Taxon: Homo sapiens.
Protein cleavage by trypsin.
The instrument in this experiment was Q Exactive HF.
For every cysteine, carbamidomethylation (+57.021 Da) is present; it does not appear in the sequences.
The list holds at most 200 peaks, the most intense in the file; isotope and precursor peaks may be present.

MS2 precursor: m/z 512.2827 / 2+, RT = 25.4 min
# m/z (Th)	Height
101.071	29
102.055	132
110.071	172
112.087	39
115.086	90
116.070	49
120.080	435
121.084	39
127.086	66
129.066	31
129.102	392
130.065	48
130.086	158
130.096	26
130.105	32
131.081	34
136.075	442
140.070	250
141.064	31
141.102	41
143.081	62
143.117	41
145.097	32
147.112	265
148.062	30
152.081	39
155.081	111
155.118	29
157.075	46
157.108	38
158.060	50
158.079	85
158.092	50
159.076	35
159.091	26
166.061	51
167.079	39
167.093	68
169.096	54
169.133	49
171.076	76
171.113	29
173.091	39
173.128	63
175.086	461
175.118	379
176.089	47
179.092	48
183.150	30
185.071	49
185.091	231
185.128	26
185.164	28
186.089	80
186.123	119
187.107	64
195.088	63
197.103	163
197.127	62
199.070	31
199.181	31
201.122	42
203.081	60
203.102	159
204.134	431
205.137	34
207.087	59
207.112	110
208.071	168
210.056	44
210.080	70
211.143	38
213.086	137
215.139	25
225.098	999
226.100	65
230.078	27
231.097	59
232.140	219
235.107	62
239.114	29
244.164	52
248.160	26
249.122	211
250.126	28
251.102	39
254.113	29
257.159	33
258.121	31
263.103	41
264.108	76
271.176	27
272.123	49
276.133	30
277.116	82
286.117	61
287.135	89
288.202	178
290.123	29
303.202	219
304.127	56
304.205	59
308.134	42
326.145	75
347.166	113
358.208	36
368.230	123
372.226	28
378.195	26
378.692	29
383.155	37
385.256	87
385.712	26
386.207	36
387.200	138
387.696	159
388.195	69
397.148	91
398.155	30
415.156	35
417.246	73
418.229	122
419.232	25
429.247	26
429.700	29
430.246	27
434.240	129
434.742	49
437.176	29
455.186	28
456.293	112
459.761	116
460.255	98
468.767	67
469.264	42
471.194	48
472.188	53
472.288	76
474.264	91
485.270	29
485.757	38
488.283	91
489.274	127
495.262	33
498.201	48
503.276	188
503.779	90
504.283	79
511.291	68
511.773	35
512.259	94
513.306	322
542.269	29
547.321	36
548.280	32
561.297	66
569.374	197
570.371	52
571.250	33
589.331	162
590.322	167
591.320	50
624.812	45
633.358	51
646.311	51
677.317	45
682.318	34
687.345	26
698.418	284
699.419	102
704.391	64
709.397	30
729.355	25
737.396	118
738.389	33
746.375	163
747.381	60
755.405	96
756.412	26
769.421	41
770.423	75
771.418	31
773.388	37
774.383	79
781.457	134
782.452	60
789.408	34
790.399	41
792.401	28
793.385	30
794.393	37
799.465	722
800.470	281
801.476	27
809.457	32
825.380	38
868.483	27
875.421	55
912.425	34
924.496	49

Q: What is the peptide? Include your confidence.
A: SHTELAPLR - 0.99

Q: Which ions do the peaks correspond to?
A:
  102.055 immonium E
  110.071 immonium H
  112.087 immonium R-NH3
  157.108 y1-H2O
  158.092 y1-NH3
  175.118 y1
  197.103 a2
  207.087 b2-H2O
  225.098 b2
  226.100 b2 iso1
  271.176 y2-NH3
  288.202 y2
  308.134 b3-H2O
  326.145 b3
  368.230 y3-NH3
  385.256 y3
  437.176 b4-H2O
  455.186 b4
  456.293 y4
  459.761 y8-H2O++
  460.255 y8-NH3++
  468.767 y8++
  469.264 y8++ iso1
  503.276 parent-H2O++
  503.779 parent-H2O++ iso1
  504.283 parent-H2O++ iso2
  569.374 y5
  698.418 y6
  699.419 y6 iso1
  781.457 y7-H2O
  799.465 y7
  800.470 y7 iso1
  801.476 y7 iso2

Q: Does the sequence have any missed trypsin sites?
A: No missed cleavages.

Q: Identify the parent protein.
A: SPARC (SPARC, P09486), residues 248 to 256.